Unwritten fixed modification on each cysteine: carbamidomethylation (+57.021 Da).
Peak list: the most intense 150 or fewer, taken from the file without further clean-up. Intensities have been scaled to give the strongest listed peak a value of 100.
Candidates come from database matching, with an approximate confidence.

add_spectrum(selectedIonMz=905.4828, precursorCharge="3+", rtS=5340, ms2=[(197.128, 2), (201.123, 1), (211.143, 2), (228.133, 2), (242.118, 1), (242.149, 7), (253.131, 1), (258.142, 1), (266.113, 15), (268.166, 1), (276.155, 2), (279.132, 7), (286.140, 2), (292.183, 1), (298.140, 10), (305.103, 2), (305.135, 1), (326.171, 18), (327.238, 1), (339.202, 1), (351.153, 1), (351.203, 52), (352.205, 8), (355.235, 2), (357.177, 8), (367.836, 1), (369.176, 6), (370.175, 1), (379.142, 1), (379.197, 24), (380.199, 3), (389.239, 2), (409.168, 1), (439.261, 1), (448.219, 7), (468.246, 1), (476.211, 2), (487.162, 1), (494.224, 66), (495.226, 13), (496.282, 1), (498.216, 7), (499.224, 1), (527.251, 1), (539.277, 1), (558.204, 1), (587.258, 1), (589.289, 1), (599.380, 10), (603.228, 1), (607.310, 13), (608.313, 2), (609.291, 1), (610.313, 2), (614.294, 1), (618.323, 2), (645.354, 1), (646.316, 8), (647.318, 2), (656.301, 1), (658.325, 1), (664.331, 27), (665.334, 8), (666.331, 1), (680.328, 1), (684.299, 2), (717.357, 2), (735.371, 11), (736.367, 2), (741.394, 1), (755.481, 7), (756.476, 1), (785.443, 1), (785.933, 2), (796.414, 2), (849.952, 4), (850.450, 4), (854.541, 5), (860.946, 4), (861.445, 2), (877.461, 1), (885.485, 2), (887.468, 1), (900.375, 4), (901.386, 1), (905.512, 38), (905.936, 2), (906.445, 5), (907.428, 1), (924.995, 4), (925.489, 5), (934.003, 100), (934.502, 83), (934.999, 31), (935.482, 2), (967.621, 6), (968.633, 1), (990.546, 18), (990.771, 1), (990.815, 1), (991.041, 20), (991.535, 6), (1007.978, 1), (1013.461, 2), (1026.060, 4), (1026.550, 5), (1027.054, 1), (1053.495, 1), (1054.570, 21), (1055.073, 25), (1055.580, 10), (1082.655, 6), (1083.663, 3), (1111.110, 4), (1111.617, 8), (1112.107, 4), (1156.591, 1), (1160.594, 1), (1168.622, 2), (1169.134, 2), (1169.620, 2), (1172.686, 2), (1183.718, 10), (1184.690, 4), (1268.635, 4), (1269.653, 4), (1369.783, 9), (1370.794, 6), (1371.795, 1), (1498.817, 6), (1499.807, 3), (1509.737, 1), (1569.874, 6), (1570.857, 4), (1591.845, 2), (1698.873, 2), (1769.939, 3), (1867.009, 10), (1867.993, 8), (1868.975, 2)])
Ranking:
1. (-17.03)-QGPIDLGAIPAEAEWTDIVRPIIEK - very strong, 99%
Elemental formula: C124H196N30O38 | Error: -2.2 ppm | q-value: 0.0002 | Taxon: Psylliodes chrysocephalus | Precursor neutral mass: 2713.427 Da | Order not shown by the fragments: Q1-P3, P21-I22, E24-K25
Fragment matches:
211.143	internal PI
242.149	internal LGA
258.142	y2-H2O
266.113	b3
268.166	internal GPI
276.155	y2
286.140	internal DLG
298.140	internal PAE
326.171	internal PID
339.202	internal GAIP
351.203	a4
352.205	a4 isotope
355.235	internal LGAI
357.177	internal DLGA
369.176	internal PAEA
370.175	internal PAEA isotope
379.197	b4
380.199	b4 isotope
389.239	y3
476.211	b5-H2O
494.224	b5
495.226	b5 isotope
498.216	internal PAEAE
499.224	internal PAEAE isotope
589.289	b6-H2O
599.380	y5
607.310	b6
608.313	b6 isotope
646.316	b7-H2O
647.318	b7-H2O isotope
664.331	b7
665.334	b7 isotope
666.331	b7 2nd isotope
684.299	internal PAEAEW
717.357	b8-H2O
735.371	b8
736.367	b8 isotope
741.394	y12-NH3^2+
755.481	y6
785.443	y13^2+
849.952	y14^2+
850.450	y14^2+ isotope
854.541	y7
885.485	y15^2+
924.995	y16-H2O^2+
925.489	y16-H2O^2+ isotope
934.003	y16^2+
934.502	y16^2+ isotope
934.999	y16^2+ 2nd isotope
967.621	y8
968.633	y8 isotope
990.546	y17^2+
991.041	y17^2+ isotope
991.535	y17^2+ 2nd isotope
1026.060	y18^2+
1054.570	y19^2+
1055.073	y19^2+ isotope
1055.580	y19^2+ 2nd isotope
1082.655	y9
1083.663	y9 isotope
1111.110	y20^2+
1111.617	y20^2+ isotope
1168.622	y21^2+
1183.718	y10
1369.783	y11
1370.794	y11 isotope
1371.795	y11 2nd isotope
1498.817	y12
1569.874	y13
1698.873	y14
1769.939	y15
1867.009	y16

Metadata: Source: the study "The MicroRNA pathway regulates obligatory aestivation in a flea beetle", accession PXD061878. The sample material stems from Psylliodes chrysocephalus. Whole bodies of four females pooled, urea/thiourea extraction, chloroform/methanol precipitation, trypsin digestion in RapiGest, C18 StageTip cleanup; nano-LC reversed phase on Q Exactive HF, data-dependent top-10 HCD, label-free quantification in MaxQuant. The sample: material: whole body, adult females (pool of 4). The enzyme used for digestion was trypsin. Fragmentation used: HCD.